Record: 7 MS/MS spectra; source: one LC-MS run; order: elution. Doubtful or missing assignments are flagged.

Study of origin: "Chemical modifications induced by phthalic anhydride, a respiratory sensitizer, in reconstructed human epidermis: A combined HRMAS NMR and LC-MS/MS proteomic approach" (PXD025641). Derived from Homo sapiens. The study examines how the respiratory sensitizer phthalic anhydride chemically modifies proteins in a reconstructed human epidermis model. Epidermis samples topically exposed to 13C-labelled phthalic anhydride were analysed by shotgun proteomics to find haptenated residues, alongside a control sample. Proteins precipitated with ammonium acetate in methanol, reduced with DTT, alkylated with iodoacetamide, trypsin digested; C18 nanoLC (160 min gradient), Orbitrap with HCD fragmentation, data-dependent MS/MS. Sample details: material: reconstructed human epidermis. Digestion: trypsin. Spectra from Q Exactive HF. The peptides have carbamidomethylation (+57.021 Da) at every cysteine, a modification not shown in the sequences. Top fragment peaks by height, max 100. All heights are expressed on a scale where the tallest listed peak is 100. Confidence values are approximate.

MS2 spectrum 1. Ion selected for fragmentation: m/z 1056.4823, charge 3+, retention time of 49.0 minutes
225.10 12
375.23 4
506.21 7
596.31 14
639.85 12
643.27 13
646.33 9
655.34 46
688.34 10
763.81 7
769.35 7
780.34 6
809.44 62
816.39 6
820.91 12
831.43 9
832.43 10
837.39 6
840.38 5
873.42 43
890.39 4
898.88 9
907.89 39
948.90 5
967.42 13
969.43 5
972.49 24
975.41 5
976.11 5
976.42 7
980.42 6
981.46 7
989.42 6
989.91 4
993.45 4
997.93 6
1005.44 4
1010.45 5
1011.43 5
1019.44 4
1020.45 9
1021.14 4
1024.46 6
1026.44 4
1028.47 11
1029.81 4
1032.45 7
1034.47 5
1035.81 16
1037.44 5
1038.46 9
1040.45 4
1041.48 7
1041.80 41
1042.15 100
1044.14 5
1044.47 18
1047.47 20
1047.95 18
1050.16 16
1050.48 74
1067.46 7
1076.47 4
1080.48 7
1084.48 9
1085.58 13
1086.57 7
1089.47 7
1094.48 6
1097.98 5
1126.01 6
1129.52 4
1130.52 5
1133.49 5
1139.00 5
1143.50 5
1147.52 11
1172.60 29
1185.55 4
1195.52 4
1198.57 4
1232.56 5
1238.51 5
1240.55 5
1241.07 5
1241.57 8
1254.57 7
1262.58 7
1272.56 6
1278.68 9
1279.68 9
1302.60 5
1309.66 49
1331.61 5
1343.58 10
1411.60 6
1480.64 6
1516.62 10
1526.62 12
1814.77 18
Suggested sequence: HSGSHHHEASSWADSSRHSLVGQGQSSGPR isolated at M+2
Reliability: probable
Formula: C129H193N49O46
Precursor neutral mass: 3166.425 Da (M+2 peak)
Fragment ions: 225.10 is b2 | 506.21 is b5 | 643.27 is b6 | 646.33 is y13-H2O^2 | 655.34 is y13^2 | 688.34 is y7 | 763.81 is b14^2 | 780.34 is b7 | 816.39 is y8 | 873.42 is y9 | 972.49 is y10 | 980.42 is b9 | 1050.16 is p-NH3^3 | 1085.58 is y11 | 1172.60 is y12 | 1309.66 is y13 | 1411.60 is b13 | 1526.62 is b14

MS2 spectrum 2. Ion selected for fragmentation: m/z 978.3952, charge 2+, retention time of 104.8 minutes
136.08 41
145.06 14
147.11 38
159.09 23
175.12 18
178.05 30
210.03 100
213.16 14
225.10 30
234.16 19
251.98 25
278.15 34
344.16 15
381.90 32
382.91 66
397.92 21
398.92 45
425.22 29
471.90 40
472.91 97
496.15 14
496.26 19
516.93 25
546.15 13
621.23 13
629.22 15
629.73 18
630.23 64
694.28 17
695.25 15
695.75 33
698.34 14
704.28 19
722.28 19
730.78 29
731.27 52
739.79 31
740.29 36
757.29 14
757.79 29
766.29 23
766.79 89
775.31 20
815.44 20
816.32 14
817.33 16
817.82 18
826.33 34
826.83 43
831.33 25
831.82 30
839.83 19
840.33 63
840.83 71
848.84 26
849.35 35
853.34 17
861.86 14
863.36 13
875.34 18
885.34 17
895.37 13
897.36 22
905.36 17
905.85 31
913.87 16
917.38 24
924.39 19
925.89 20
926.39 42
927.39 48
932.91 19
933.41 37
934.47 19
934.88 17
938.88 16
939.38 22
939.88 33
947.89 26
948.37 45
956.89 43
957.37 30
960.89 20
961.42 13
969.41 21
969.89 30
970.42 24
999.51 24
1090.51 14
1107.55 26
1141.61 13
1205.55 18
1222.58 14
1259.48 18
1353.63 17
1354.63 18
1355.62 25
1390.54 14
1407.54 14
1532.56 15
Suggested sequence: LAEQAERYEDMAAFMK and an iron(III) ion in place of three protons (+52.911 Da), position not fixed by the fragments
Reliability: likely
Precursor neutral mass: 1954.776 Da
Fragment ions: 136.08 is imm. Y | 147.11 is y1 | 278.15 is y2 | 425.22 is y3 | 496.26 is y4 | 621.23 is b10-NH3^2 | 629.73 is b10^2 | 695.25 is b11^2 | 698.34 is y6 | 722.28 is y11^2 | 730.78 is b12^2 | 757.29 is b13-H2O^2 | 757.79 is y12^2 | 766.29 is b13^2 | 839.83 is b14^2 | 969.41 is p-H2O^2 | 969.89 is p-NH3^2 | 1090.51 is b9

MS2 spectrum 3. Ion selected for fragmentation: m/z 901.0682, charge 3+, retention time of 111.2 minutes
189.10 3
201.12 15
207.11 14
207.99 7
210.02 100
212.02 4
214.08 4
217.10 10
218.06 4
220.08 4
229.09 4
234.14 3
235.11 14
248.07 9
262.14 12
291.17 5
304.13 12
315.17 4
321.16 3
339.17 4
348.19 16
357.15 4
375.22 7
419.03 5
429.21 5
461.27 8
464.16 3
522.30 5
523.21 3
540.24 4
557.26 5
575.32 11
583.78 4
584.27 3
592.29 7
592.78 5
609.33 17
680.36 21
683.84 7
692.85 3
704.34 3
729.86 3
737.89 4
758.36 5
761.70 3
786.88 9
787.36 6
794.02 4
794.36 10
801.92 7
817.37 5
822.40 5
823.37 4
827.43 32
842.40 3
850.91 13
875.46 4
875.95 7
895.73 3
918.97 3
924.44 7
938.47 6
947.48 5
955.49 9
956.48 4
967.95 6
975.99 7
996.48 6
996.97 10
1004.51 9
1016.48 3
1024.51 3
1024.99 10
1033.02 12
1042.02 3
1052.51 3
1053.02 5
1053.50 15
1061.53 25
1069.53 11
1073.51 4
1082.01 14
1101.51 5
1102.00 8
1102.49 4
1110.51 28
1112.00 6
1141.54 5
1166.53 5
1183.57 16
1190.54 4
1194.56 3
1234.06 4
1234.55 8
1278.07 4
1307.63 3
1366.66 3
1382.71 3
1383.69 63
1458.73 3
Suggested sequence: FSSCGGGGGSFGAGGGFGSRS(ph)LVNLGGSK
Reliability: possible
Also possible: FSSCGGGGGSFGAGGGFGS(ph)RSLVNLGGSK - possible
Too few site-determining ions to place the modification firmly.
Precursor neutral mass: 2700.183 Da
Fragment ions, assuming the first: 207.11 is a2 | 217.10 is b2-H2O | 218.06 is int(CG) | 220.08 is int(SC-CO) | 229.09 is int(GGGG) | 234.14 is y2 | 235.11 is b2 | 248.07 is int(SC) | 291.17 is y3 | 304.13 is b3-H2O | 315.17 is int(LGGS) | 348.19 is y4 | 461.27 is y5 | 464.16 is b4-H2O | 575.32 is y6 | 729.86 is y14^2 | 737.89 is y16-H3PO4^2 | 758.36 is y15^2 | 786.88 is y16^2 | 794.02 is y26^3 | 794.36 is y26^3 iso1 | 801.92 is y18-H3PO4^2 | 822.40 is y17^2 | 842.40 is y18-NH3^2 | 850.91 is y18^2 | 875.46 is y19-H3PO4^2 | 918.97 is y20-H3PO4^2 | 924.44 is y19^2 | 947.48 is y21-H3PO4^2 | 967.95 is y20^2 | 975.99 is y22-H3PO4^2 | 996.48 is y21^2 | 1004.51 is y23-H3PO4^2 | 1016.48 is y22-NH3^2 | 1024.99 is y22^2 | 1033.02 is y24-H3PO4^2 | 1053.50 is y23^2 | 1061.53 is y25-H3PO4^2 | 1073.51 is y24-NH3^2 | 1082.01 is y24^2 | 1101.51 is y25-H2O^2 | 1102.00 is y25-NH3^2 | 1110.51 is y25^2 | 1141.54 is y26-H3PO4^2 | 1190.54 is y26^2 | 1234.06 is y27^2 | 1234.55 is b27^2 | 1278.07 is b28^2 | 1383.69 is y13-H2O | 1458.73 is y14

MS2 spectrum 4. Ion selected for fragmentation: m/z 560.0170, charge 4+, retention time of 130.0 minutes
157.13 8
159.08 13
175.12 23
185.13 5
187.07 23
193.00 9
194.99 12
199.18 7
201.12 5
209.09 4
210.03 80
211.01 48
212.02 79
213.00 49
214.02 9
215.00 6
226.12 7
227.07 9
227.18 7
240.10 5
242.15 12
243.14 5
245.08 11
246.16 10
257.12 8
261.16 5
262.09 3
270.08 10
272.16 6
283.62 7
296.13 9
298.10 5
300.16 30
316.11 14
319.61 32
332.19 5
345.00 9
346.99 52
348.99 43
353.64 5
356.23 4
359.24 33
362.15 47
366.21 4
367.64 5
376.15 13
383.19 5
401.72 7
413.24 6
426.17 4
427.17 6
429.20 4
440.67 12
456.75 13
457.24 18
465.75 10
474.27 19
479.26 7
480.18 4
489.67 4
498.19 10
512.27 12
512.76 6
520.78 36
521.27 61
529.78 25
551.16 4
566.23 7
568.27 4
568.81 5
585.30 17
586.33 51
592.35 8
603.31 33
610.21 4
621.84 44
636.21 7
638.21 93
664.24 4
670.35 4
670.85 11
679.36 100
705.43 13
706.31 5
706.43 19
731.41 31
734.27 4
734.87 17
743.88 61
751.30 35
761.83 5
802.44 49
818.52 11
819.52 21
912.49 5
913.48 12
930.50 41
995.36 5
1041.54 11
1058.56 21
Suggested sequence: NKLNDLEDALQQAKEDLAR, carrying an iron(III) ion in place of three protons (+52.911 Da) at an undetermined site
Reliability: probable
Precursor neutral mass: 2236.039 Da
Fragment ions: 157.13 is int(AL-CO) | 159.08 is int(DA-CO) | 175.12 is y1 | 185.13 is int(AL) | 187.07 is int(DA) | 226.12 is b2-NH3 | 227.07 is int(ED-H2O) | 242.15 is int(LQ) | 243.14 is b2 | 245.08 is int(ED) | 246.16 is y2 | 257.12 is int(QQ) | 298.10 is int(EDA-H2O) | 300.16 is int(DAL) | 316.11 is int(EDA) | 319.61 is b5^2 | 356.23 is b3 | 359.24 is y3 | 366.21 is y6^2 | 367.64 is b6-NH3^2 | 376.15 is b6^2 | 401.72 is y7^2 | 429.20 is int(LEDA) | 440.67 is b7^2 | 456.75 is y8-H2O^2 | 457.24 is y4-NH3 | 465.75 is y8^2 | 474.27 is y4 | 489.67 is b8-NH3^2 | 498.19 is b8^2 | 520.78 is y9-H2O^2 | 521.27 is y9-NH3^2 | 529.78 is y9^2 | 585.30 is y5-H2O | 586.33 is y10^2 | 603.31 is y5 | 621.84 is y11^2 | 638.21 is b5 | 670.35 is y12-H2O^2 | 670.85 is y12-NH3^2 | 679.36 is y12^2 | 731.41 is y6 | 734.27 is b6-NH3 | 734.87 is y13-H2O^2 | 743.88 is y13^2 | 751.30 is b6 | 802.44 is y7 | 912.49 is y8-H2O | 913.48 is y8-NH3 | 930.50 is y8 | 995.36 is b8 | 1041.54 is y9-NH3 | 1058.56 is y9

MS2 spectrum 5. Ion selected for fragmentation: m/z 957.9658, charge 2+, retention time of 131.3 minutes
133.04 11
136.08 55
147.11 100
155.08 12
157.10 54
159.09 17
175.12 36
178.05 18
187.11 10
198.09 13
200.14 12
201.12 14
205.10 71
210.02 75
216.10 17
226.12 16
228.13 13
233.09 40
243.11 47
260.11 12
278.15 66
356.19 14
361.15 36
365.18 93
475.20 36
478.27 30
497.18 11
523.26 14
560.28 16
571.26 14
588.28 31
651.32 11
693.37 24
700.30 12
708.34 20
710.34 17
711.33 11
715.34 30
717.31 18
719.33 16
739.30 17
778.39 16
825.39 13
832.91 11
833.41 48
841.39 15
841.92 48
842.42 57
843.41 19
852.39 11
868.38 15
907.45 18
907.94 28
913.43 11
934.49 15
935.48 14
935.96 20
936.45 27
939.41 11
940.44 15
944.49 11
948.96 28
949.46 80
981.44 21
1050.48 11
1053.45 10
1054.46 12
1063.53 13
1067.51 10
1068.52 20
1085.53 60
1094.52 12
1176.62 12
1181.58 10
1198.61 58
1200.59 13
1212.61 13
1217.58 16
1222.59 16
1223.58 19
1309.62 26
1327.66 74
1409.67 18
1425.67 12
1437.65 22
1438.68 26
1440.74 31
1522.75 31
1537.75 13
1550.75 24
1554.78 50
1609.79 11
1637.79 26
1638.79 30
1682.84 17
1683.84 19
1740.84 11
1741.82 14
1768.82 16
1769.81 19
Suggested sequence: TMQNLEIELQSQLSMK and a sodium ion in place of a proton (+21.982 Da), position not fixed by the fragments
Reliability: probable
Precursor neutral mass: 1913.917 Da
Fragment ions: 147.11 is y1 | 198.09 is int(QS-H2O) | 200.14 is int(NL-CO) | 201.12 is int(LS) | 205.10 is a2 | 216.10 is int(QS) | 228.13 is int(NL) | 233.09 is b2 | 243.11 is int(QN) | 260.11 is int(MQ) | 278.15 is y2 | 356.19 is int(QNL) | 361.15 is b3 | 365.18 is y3 | 475.20 is b4 | 478.27 is y4 | 523.26 is y9-H2O^2 | 560.28 is a5 | 571.26 is b5-NH3 | 588.28 is b5 | 693.37 is y6 | 739.30 is b6 | 832.91 is y14-H2O^2 | 833.41 is y14-NH3^2 | 841.92 is y14^2 | 842.42 is y14^2 iso1 | 852.39 is b7 | 907.45 is y15^2 | 934.49 is y8 | 948.96 is p-H2O^2 | 949.46 is p-NH3^2 | 981.44 is b8 | 1063.53 is y9 | 1094.52 is b9 | 1176.62 is y10 | 1222.59 is b10 | 1309.62 is b11 | 1327.66 is y11 | 1409.67 is a12 | 1437.65 is b12 | 1440.74 is y12 | 1522.75 is a13 | 1537.75 is y13-NH3 | 1550.75 is b13 | 1554.78 is y13 | 1609.79 is a14 | 1637.79 is b14 | 1638.79 is b14 iso1 | 1682.84 is y14 | 1683.84 is y14 iso1 | 1768.82 is b15 | 1769.81 is b15 iso1

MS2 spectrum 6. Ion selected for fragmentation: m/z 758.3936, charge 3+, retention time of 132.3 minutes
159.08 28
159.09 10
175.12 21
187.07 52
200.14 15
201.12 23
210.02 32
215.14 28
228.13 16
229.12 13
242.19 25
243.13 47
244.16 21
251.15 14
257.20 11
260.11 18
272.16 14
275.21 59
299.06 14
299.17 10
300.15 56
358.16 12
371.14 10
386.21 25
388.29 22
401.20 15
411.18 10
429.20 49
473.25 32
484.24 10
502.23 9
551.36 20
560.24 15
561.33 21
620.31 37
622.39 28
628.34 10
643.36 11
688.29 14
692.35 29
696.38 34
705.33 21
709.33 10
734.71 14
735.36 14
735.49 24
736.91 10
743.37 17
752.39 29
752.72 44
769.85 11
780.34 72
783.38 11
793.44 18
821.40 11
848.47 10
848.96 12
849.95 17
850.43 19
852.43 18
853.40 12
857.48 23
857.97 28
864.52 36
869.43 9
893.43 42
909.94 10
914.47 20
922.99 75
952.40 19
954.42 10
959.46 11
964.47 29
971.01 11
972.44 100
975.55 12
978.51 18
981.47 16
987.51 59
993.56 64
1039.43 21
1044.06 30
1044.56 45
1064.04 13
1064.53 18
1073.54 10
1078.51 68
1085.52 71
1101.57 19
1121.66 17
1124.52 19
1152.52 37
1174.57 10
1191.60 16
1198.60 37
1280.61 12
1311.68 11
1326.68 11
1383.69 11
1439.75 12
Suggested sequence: ADLEMQIESLKEELAYLKK with a sodium ion in place of a proton (+21.982 Da) (unlocalised)
Reliability: probable
Precursor neutral mass: 2272.159 Da
Fragment ions: 159.08 is a2 | 187.07 is b2 | 201.12 is int(SL) | 215.14 is int(LE-CO) | 229.12 is int(DL) | 242.19 is int(LK) | 243.13 is int(LE) | 257.20 is y2-H2O | 260.11 is int(MQ) | 272.16 is a3 | 275.21 is y2 | 300.15 is b3 | 358.16 is int(DLE) | 388.29 is y3 | 401.20 is a4 | 411.18 is b4-H2O | 429.20 is b4 | 502.23 is int(LEMQ) | 551.36 is y4 | 560.24 is b5 | 561.33 is y9^2 | 622.39 is y5 | 688.29 is b6 | 705.33 is b12^2 | 734.71 is y18^3 | 752.39 is p-H2O^3 | 752.72 is p-NH3^3 | 769.85 is b13^2 | 793.44 is y13^2 | 848.47 is y14-H2O^2 | 848.96 is y14-NH3^2 | 853.40 is b15-NH3^2 | 857.48 is y14^2 | 857.97 is y14^2 iso1 | 864.52 is y7 | 914.47 is y15-NH3^2 | 922.99 is y15^2 | 952.40 is b8 | 975.55 is y8-H2O | 978.51 is y16-H2O^2 | 987.51 is y16^2 | 993.56 is y8 | 1039.43 is b9 | 1044.06 is y17^2 | 1044.56 is y17^2 iso1 | 1064.04 is b18^2 | 1064.53 is b18^2 iso1 | 1101.57 is y18^2 | 1121.66 is y9 | 1124.52 is a10 | 1152.52 is b10 | 1280.61 is b11

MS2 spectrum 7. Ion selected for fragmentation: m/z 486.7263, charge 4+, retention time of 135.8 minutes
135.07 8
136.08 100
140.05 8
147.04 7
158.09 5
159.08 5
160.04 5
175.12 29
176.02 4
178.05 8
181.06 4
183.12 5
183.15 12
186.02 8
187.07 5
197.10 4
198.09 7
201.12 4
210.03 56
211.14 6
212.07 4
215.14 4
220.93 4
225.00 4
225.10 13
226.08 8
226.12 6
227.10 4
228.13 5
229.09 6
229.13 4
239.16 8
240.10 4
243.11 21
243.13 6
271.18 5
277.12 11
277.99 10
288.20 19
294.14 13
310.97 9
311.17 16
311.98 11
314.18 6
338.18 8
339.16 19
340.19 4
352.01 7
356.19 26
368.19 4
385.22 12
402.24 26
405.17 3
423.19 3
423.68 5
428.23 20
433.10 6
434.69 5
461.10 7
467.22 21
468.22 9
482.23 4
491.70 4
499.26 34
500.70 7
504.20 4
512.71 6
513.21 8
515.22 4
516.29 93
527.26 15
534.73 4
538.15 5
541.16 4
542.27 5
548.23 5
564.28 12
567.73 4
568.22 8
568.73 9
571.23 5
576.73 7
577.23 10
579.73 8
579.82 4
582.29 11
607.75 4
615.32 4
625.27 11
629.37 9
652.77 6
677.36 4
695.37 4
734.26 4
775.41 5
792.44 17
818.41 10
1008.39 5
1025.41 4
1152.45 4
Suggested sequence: QNLEPLFEQYINNLR with an iron(III) ion in place of three protons (+52.911 Da); the site is not settled
Reliability: probable
Precursor neutral mass: 1942.876 Da
Fragment ions: 136.08 is imm. Y | 158.09 is y1-NH3 | 175.12 is y1 | 183.15 is int(PL-CO) | 211.14 is int(PL) | 215.14 is int(LE-CO) | 225.10 is b2-H2O | 226.08 is b2-NH3 | 227.10 is int(EP) | 228.13 is int(NL) | 229.09 is int(NN) | 243.11 is b2 | 243.13 is int(LE) | 271.18 is y2-NH3 | 288.20 is y2 | 338.18 is b3-H2O | 339.16 is b3-NH3 | 356.19 is b3 | 385.22 is y3-NH3 | 402.24 is y3 | 467.22 is b4-H2O | 499.26 is y4-NH3 | 516.29 is y4 | 564.28 is b5-H2O | 582.29 is b5 | 625.27 is y9^2 | 629.37 is y5 | 677.36 is b6-H2O | 695.37 is b6 | 775.41 is y6-NH3 | 792.44 is y6 | 1152.45 is b9